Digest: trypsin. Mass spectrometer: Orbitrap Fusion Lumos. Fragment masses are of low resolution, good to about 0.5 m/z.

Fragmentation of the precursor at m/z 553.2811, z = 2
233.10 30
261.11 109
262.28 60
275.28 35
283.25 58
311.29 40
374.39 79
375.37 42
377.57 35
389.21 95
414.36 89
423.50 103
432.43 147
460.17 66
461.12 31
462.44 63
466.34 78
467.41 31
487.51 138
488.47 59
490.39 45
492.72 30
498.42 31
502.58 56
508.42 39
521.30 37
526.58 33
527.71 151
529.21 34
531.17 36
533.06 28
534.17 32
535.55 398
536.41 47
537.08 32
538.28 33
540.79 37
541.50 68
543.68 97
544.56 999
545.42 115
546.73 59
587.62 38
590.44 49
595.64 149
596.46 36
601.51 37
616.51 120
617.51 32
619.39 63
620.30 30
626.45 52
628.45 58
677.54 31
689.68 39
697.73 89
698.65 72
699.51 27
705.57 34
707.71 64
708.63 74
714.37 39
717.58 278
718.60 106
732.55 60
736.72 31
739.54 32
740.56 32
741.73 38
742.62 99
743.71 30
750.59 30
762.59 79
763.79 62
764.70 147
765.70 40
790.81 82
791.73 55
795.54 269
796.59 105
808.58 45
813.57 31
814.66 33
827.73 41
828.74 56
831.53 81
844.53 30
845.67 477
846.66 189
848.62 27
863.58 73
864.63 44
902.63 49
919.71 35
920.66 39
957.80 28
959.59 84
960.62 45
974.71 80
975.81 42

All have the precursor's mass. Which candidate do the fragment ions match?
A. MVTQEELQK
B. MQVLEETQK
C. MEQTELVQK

Answer: C (MEQTELVQK). Matched b and y ion counts: 7 for A, 9 for B and 15 for C.

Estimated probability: 0.99
What each peak is: 544.56 (p-H2O++), 845.67 (y7), 717.58 (y6), 846.66 (y7 isotope), 487.51 (y4), 616.51 (y5), 261.11 (b2), 718.60 (y6 isotope), 423.50 (y7++), 389.21 (b3), 959.59 (b8), 831.53 (b7), 974.71 (y8), 374.39 (y3), 619.39 (b5), 732.55 (b6), 488.47 (y4 isotope), 490.39 (b4), 960.62 (b8 isotope), 975.81 (y8 isotope), 275.28 (y2), 617.51 (y5 isotope), 813.57 (b7-H2O), 620.30 (b5 isotope)